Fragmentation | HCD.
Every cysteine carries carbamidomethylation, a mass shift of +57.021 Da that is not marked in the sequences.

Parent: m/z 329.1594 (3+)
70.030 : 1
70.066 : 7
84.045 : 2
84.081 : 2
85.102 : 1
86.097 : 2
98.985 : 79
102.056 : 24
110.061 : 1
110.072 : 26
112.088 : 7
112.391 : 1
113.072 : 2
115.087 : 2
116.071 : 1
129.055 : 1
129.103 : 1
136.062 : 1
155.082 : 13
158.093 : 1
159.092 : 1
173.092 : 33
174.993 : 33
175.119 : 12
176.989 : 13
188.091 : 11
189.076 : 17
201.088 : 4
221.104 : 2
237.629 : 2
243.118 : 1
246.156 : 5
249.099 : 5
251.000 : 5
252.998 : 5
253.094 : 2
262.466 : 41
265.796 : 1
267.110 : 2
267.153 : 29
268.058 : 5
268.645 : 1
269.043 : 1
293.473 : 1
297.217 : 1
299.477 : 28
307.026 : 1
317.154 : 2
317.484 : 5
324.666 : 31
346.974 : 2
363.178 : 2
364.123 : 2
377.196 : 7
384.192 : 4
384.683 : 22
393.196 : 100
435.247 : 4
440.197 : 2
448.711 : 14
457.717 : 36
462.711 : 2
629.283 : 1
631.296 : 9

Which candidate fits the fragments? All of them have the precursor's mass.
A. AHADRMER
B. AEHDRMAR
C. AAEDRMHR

Chosen: B (AEHDRMAR).

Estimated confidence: 99%
Marked peaks: 84.045 = immonium E-18, 102.056 = immonium E, 110.072 = immonium H, 112.088 = immonium R-17, 158.093 = y1-17, 173.092 = a2, 175.119 = y1, 201.088 = b2, 246.156 = y2, 249.099 = internal EH-18, 253.094 = internal HD, 262.466 = y6^3+, 267.110 = internal EH, 267.153 = y4^2+, 324.666 = y5^2+, 377.196 = y3, 384.192 = y6-18^2+, 384.683 = y6-17^2+, 393.196 = y6^2+, 448.711 = y7-18^2+, 457.717 = y7^2+, 631.296 = y5-17